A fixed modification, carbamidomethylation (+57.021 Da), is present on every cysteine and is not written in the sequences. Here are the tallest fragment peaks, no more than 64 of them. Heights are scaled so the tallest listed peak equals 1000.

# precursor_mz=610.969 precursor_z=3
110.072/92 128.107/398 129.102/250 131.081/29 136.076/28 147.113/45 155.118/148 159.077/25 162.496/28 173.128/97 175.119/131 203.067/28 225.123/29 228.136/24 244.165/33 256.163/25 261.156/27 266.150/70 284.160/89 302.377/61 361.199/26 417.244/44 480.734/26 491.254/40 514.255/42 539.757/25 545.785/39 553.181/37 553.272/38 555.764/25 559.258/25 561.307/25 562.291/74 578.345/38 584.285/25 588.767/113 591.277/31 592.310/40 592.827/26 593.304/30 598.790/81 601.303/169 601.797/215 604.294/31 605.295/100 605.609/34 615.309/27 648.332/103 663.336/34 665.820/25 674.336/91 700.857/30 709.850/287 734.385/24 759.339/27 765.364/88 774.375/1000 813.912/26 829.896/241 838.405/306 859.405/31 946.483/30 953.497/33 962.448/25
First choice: (ac)-LQEAQEREAATASQTR (99%)
Chemical formula: C73H123N25O30
Monoisotopic mass: 1829.8868 Da
Share of listed intensity explained: 64%
Bond coverage: 10 of 15
Species: Homo sapiens
Order not shown by the fragments: Q5-E6, R7-A9, S13-T15
Assigned peaks: 128.107 a1 | 131.081 int. AS-28 | 159.077 int. AS | 175.119 y1 | 256.163 a2 | 266.150 b2-18 | 284.160 b2 | 491.254 y4 | 545.785 y10^2+ | 562.291 y5 | 601.303 y11-18^2+ | 601.797 y11-17^2+ | 605.295 p-17^3+ | 663.336 y6 | 665.820 y12-17^2+ | 674.336 y12^2+ | 700.857 y13-18^2+ | 709.850 y13^2+ | 734.385 y7 | 765.364 y14-18^2+ | 774.375 y14^2+ | 829.896 y15-17^2+ | 838.405 y15^2+

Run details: Sampled organism(s): Homo sapiens. Experimental condition: material: cultured breast cancer cells. The digest was prepared with trypsin. Spectra were acquired by HCD fragmentation.